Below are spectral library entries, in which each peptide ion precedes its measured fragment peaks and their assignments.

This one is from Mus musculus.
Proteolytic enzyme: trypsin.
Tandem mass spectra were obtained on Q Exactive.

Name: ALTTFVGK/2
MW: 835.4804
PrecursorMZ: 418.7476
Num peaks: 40
130.086 11 y1-NH3+
147.112 9 y1+
149.023 66
157.097 3 VG internal
157.133 100 a2+
175.107 3 TT-CO internal
175.119 6
185.092 14 TT-H2O internal
185.128 17 b2+
186.123 7 y2-H2O+
197.128 3
203.102 7 TT internal
204.134 47 y2+
219.149 8
221.128 9 TF-CO internal
226.118 11
242.186 17
249.123 7 TF internal
287.139 3
294.154 11
303.202 45 y3+
332.160 46 TTF-H2O internal
342.144 3
350.170 17 TTF internal
372.224 30
374.724 3
407.239 11
421.243 6
449.239 7 TTFV internal
450.270 31 y4+
464.209 13
533.307 4 y5-H2O+
551.318 18 y5+
587.312 4
620.299 8
634.355 3 y6-H2O+
652.312 3
652.365 77 y6+
662.349 19
765.453 6 y7+
Est. probability: 0.99

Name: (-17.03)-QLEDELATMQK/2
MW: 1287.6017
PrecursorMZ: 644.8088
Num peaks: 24
136.076 50
147.113 13 y1+
197.129 72 a2+
201.123 17
217.082 13 ED-CO internal
225.124 28 b2+
227.066 29 ED-H2O internal
245.077 100 ED internal
250.481 15
260.106 14 MQ internal
265.118 26
275.171 30 y2+
277.994 14
293.113 22
354.166 15 b3+
356.109 19
406.212 16 y3+
469.193 24 b4+
507.259 56 y4+
578.296 99 y5+
691.380 59 y6+
700.316 29
822.990 18
1137.022 20
Est. probability: 0.99